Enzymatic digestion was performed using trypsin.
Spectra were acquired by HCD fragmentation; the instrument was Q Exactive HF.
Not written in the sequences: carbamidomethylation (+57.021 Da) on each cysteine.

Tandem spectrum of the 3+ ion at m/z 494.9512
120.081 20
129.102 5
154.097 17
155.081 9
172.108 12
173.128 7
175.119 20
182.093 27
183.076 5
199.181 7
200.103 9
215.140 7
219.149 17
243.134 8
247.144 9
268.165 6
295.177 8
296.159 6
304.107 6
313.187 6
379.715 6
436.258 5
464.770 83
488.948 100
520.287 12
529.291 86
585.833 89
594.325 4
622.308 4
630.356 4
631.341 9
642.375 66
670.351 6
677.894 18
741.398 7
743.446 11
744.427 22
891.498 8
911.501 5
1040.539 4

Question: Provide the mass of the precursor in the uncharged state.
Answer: Using (m/z − 1.00728) × 3, the mass is 1481.832 Da.

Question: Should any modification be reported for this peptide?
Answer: No, nothing to report.

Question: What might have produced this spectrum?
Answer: QAILEGLANELRR
Reliability: secure, 99%

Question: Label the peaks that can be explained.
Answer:
  175.12 y1
  379.72 y6(2+)
  436.26 y7(2+)
  464.77 y8(2+)
  529.29 y9(2+)
  585.83 y10(2+)
  642.38 y11(2+)
  677.89 y12(2+)
  200.10 b2
  313.19 b3
  741.40 y6-17
  911.50 y8-17
  1040.54 y9-17
  520.29 y9-18(2+)
  182.09 b2-18
  183.08 b2-17
  295.18 b3-18
  296.16 b3-17
  594.33 b6-18
  172.11 a2
  488.95 parent-18(3+)
  215.14 int LE-28
  243.13 int LE